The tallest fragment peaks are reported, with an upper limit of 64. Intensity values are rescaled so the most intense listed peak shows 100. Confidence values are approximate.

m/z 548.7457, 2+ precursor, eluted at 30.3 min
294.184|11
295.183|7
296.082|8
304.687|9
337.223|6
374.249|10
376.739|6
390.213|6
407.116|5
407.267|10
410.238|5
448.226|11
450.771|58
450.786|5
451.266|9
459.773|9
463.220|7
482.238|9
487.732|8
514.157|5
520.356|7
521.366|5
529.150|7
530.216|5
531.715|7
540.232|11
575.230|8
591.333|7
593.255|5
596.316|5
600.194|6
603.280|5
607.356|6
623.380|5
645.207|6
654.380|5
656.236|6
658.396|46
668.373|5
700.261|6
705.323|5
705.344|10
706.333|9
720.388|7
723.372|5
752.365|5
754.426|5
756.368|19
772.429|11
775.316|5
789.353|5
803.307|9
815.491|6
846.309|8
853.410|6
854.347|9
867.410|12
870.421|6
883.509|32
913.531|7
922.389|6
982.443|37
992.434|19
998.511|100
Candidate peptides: {"NKS(ph)S(ph)LLFK": "very high"}
Elemental formula: C43H75N11O18P2 | Intensity explained: 17% | Cleavages seen: 5 of 7 | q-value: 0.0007 | Taxon: Homo sapiens | Observed mass: 1095.477 Da
Marked peaks: 294.184 is y2, 407.267 is y3, 520.356 is y4, 540.232 is precursor-NH3++, 705.323 is b6-H3PO4, 756.368 is y6-H3PO4, 775.316 is a6, 803.307 is b6, 854.347 is y6, 982.443 is y7

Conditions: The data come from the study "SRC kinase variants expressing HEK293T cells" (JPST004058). Sample: Homo sapiens. Protein digestion was performed with trypsin.